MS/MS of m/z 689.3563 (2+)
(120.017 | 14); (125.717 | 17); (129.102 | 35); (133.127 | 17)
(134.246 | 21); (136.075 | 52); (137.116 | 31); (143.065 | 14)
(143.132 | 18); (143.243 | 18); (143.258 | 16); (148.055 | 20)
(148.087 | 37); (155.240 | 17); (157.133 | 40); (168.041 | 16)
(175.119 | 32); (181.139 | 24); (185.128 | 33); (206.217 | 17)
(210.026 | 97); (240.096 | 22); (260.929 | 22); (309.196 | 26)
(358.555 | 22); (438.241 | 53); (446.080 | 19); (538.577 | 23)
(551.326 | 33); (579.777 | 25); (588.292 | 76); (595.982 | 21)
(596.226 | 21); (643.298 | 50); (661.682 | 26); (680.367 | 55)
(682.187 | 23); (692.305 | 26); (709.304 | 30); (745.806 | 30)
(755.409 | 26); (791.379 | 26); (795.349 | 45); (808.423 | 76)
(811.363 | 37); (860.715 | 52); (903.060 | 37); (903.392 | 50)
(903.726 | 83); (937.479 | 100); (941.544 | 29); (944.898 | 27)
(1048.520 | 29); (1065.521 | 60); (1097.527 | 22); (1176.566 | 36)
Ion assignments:
- a2, 157.133
- y1, 181.139
- b2, 185.128
- y2, 309.196
- y3, 438.241
- y4, 551.326
- y9-H2O^2, 588.292
- y5, 680.367
- y6, 808.423
- y7, 937.479
- y8-NH3, 1048.520
- y8, 1065.521
- y9-NH3, 1176.566
Suggested sequence: ALQQEQEIEQR(+6)
Reliability: secure
Modified residues: a heavy SILAC label on R11
Mass error: -0.8 ppm
Share of listed intensity explained: 33%
Backbone bonds with an ion: 9 of 10
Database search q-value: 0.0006
Neutral mass: 1376.698 Da
Residues whose order the peaks leave open: A1-L2

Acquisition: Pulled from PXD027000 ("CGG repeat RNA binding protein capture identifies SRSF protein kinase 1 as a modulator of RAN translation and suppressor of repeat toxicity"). Sample species: Homo sapiens. Triplex SILAC HEK293T, PP7-tagged RNA baits captured with PCP-3xFLAG on M2 FLAG beads; on-bead DTT reduction and trypsin digestion; 50 cm PepMap C18 nano-LC, 180 min gradient; Orbitrap Fusion. The sample: strain: HEK293T; material: cells; extract: FLAG pull-down of PP7-tagged RNA. The peptides come from proteins digested with trypsin. The measurements used Orbitrap Fusion as the mass spectrometer and HCD for fragmentation.